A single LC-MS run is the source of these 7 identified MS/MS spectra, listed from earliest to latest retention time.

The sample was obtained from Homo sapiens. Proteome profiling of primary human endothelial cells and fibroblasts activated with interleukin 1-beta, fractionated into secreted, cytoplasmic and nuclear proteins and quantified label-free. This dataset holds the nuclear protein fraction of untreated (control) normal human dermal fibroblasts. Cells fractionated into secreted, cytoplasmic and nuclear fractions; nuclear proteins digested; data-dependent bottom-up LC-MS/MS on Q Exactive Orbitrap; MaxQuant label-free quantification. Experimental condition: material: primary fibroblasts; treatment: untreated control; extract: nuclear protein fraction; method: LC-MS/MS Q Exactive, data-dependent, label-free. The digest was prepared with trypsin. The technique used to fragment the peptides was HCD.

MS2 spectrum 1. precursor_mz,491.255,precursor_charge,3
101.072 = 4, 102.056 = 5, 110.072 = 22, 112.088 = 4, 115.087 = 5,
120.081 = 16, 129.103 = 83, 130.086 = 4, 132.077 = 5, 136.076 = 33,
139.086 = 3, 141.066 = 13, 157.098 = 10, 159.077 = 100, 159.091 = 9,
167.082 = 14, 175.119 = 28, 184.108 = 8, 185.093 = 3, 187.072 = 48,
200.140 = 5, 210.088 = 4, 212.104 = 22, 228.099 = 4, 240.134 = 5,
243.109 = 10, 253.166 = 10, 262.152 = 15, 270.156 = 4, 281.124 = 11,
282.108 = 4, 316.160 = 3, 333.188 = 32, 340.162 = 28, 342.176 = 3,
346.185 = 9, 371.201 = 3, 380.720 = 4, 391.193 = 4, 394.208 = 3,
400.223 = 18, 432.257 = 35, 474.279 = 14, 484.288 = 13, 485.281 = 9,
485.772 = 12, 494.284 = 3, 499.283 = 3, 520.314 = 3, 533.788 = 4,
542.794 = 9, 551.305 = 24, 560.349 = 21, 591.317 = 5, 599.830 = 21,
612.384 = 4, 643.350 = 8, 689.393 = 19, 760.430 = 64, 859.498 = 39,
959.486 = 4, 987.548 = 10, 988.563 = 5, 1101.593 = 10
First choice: DASPNQVAEKVASR, almost certain, 99%
Chemical formula: C60H102N20O23; Stretches of unproven order: D1-A2
Annotated peaks:
imm. Q 101.072
imm. E 102.056
imm. R-NH3 112.088
int SP-CO 157.098
a2 159.077
int SP-H2O 167.082
y1 175.119
int PN-CO 184.108
int SP 185.093
b2 187.072
int PN 212.104
int NQ 243.109
y2 262.152
y3-NH3 316.160
y3 333.188
int PNQ 340.162
int NQV 342.176
y7++ 380.720
y11+++ 400.223
y4 432.257
y9-H2O++ 485.281
y9-NH3++ 485.772
y9++ 494.284
y10-NH3++ 542.794
y10++ 551.305
y5 560.349
y11-NH3++ 591.317
y11++ 599.830
y12++ 643.350
y6 689.393
y7 760.430
y8 859.498
y9 987.548
y10 1101.593

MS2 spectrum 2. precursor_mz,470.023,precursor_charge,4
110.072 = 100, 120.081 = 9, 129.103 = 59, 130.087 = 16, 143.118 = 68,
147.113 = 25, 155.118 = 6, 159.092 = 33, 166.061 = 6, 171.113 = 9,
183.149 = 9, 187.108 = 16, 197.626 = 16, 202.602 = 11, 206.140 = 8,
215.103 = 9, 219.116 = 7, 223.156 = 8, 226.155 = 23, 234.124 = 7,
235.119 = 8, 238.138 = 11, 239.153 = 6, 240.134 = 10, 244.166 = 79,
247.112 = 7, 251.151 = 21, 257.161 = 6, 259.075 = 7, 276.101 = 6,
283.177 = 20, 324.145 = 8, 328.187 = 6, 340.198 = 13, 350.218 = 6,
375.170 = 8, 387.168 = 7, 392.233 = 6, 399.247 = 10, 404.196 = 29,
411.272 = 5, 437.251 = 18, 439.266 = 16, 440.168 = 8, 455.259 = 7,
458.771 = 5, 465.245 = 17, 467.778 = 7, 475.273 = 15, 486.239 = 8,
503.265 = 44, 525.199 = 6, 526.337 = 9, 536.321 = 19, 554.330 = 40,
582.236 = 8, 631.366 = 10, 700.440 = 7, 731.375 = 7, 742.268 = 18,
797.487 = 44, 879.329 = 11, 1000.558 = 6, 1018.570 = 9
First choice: KQM(ox)VIDVLHPGKATVPK, almost certain, 99%
Chemical formula: C84H145N23O23S; Stretches of unproven order: K1-Q2, V7-L8, G11-V15
Annotated peaks:
imm. H 110.072
y1-H2O 129.103
y1-NH3 130.087
y1 147.113
int DV-CO 187.108
b3++ 202.602
int DV 215.103
int M(ox)V-CO 219.116
int LH-CO 223.156
y2-H2O 226.155
int HP 235.119
b2-H2O 239.153
b2-NH3 240.134
y2 244.166
int M(ox)V 247.112
int LH 251.151
b2 257.161
int QM(ox) 276.101
int PGK 283.177
int VID 328.187
b3-CH4SO 340.198
int VLH 350.218
int QM(ox)V 375.170
b3-NH3 387.168
y8++ 399.247
b3 404.196
b4-CH4SO 439.266
int PGKAT 455.259
y9-H2O++ 458.771
int DVLH 465.245
y9++ 467.778
a4 475.273
b4-NH3 486.239
b4 503.265
int PGKATV 554.330
y12++ 631.366
y7 700.440
b6 731.375
y8 797.487

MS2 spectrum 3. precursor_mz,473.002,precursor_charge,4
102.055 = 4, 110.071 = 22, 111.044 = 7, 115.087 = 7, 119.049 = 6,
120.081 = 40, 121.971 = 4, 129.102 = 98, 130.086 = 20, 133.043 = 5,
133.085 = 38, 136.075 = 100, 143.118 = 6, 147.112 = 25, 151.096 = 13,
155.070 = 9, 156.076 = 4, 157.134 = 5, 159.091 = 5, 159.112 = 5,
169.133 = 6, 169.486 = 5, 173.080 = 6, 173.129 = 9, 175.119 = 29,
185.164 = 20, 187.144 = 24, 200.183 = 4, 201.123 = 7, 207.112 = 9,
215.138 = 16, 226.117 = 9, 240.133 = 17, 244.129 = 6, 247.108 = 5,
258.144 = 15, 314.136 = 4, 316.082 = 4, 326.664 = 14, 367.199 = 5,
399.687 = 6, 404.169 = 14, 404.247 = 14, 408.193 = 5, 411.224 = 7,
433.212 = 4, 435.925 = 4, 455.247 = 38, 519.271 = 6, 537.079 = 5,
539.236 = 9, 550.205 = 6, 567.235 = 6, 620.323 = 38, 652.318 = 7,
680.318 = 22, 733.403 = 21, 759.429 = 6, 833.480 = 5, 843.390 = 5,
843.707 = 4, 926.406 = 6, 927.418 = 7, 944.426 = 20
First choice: C(cam)SRYLYTLVITDKEK, almost certain, 99%
Chemical formula: C84H137N21O26S; Stretches of unproven order: C1-R3, L8-V9, K13-E14
Annotated peaks:
imm. E 102.055
y1-H2O 129.102
y1-NH3 130.086
a1 133.043
imm. Y 136.075
y1 147.112
y2-H2O 258.144
b3 404.169
y3 404.247
y4 519.271
a4 539.236
b4-NH3 550.205
b4 567.235
y5 620.323
a5 652.318
b5 680.318
y6 733.403
b6 843.390
b7-H2O 926.406
b7-NH3 927.418
b7 944.426

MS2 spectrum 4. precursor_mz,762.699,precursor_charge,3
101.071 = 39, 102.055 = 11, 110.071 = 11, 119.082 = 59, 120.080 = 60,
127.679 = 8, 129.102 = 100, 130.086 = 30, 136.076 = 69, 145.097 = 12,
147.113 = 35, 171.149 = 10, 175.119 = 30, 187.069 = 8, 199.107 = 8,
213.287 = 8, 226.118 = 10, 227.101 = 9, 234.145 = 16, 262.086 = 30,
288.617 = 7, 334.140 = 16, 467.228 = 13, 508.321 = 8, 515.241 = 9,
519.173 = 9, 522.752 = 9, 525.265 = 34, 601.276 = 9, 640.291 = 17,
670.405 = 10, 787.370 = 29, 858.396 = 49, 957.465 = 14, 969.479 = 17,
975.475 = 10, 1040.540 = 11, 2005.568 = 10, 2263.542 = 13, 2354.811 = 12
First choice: TC(cam)QEQRLQGEVVAFDYQSK, almost certain, 99%
Chemical formula: C97H152N28O34S; Stretches of unproven order: T1-C2, Q3-Q8, G9-V11, Y16-Q17
Annotated peaks:
imm. Q 101.071
imm. E 102.055
imm. F 120.080
y1-H2O 129.102
y1-NH3 130.086
imm. Y 136.076
y1 147.113
y2 234.145
b2 262.086
int AFD 334.140
b8++ 522.752
y4 525.265
y5 640.291
y6 787.370
y7 858.396
y8 957.465

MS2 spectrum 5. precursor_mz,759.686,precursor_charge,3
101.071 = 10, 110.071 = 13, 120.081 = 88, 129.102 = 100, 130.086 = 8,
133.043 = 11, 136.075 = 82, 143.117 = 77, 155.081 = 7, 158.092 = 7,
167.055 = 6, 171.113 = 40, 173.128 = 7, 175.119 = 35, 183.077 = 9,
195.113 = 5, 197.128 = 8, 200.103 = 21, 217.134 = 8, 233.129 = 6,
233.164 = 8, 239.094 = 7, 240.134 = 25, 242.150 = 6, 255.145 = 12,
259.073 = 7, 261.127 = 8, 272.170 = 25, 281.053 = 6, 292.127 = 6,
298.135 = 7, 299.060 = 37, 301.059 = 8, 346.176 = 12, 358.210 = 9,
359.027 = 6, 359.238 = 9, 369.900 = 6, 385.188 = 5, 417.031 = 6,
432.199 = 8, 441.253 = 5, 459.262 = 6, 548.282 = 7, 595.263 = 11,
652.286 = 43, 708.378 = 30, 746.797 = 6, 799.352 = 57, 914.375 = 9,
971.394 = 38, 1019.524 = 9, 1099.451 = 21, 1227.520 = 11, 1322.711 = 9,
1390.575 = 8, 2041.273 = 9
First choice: GIAQM(ox)LEKYQQGDFGYC(cam)PR, almost certain, 99%
Chemical formula: C99H149N27O31S2; Stretches of unproven order: G1-I2, Q4-K8
Annotated peaks:
imm. Q 101.071
imm. F 120.081
imm. C(cam) 133.043
imm. Y 136.075
a2 143.117
y1-NH3 158.092
b2 171.113
y1 175.119
int AQ 200.103
int M(ox)L-CO 233.129
b3 242.150
y2-NH3 255.145
int M(ox)L 261.127
y2 272.170
int YQ 292.127
y4++ 298.135
y3 432.199
int KYQQ 548.282
y4 595.263
y5 652.286
y6 799.352
y7 914.375
y8 971.394
y9 1099.451
y10 1227.520
y11 1390.575

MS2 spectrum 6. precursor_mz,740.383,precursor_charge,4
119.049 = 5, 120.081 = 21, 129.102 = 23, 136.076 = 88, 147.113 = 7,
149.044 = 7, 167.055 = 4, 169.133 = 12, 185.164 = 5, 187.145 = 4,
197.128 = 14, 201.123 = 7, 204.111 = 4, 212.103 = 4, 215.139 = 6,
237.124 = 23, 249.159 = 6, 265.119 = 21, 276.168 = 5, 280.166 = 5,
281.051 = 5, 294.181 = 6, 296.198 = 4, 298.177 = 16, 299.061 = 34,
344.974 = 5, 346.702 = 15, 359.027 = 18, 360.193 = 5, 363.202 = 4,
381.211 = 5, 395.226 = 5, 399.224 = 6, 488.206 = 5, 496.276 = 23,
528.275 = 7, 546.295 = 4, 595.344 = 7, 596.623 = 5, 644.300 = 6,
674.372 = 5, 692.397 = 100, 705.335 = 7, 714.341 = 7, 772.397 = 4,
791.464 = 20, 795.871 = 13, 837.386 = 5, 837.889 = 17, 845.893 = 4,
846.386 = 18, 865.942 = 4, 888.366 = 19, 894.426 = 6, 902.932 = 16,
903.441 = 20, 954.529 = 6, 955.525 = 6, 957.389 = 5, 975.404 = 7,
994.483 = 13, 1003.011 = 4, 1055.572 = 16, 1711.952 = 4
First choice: KRN(deam)EDEDSPNKLYTLVTYVPVTTFK, almost certain, 99%
Chemical formula: C133H208N32O44; Stretches of unproven order: K1-D5, E6-D7, P9-L12
Annotated peaks:
imm. F 120.081
y1-H2O 129.102
imm. Y 136.076
y1 147.113
int VP-CO 169.133
int TL-CO 187.145
int VP 197.128
int VT 201.123
int PN 212.103
int TL 215.139
int YT-CO 237.124
int YT 265.119
y2-H2O 276.168
y2 294.181
int VPV 296.198
y5++ 298.177
y6++ 346.702
int YVP 360.193
y3 395.226
int PVTT 399.224
b8++ 488.206
y4 496.276
int PVTTF 546.295
y5 595.344
b5 644.300
y6 692.397
b12-H2O++ 705.335
b12++ 714.341
y7 791.464
b13++ 795.871
b14-H2O++ 837.386
b14-NH3++ 837.889
b14++ 846.386
b7 888.366
b15-NH3++ 894.426
b15++ 902.932
b15++ isotope 903.441
y8 954.529
y8 isotope 955.525
b8-H2O 957.389
b8 975.404
b17-NH3++ 994.483
y9 1055.572

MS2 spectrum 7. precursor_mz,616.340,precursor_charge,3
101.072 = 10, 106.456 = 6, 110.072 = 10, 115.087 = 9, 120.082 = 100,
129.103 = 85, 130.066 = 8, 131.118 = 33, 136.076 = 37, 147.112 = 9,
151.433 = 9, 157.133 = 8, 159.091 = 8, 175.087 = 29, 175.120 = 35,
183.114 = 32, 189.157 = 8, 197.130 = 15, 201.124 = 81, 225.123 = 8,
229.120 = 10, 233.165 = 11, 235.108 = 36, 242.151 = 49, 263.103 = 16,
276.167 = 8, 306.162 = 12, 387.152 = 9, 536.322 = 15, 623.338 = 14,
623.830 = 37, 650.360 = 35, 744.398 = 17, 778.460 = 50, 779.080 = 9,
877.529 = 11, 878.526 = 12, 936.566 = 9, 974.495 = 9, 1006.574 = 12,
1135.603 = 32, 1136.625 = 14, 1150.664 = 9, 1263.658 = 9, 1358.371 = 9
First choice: EVLQLQEEVKNFITR as its M+1 isotope, highly likely, 90%
Chemical formula: C82H136N22O26; Stretches of unproven order: E1-V2, L3-Q6, F12-I13
Annotated peaks:
imm. Q 101.072
imm. F 120.082
y1 175.120
a2 201.124
b2 229.120
int LQ 242.151
y2 276.167
int QEE 387.152
y4 536.322
y10-H2O++ 623.338
y10-NH3++ 623.830
y5 650.360
y12-NH3++ 744.398
y6 778.460
y7 877.529
y7 isotope 878.526
y8 1006.574
y9 1135.603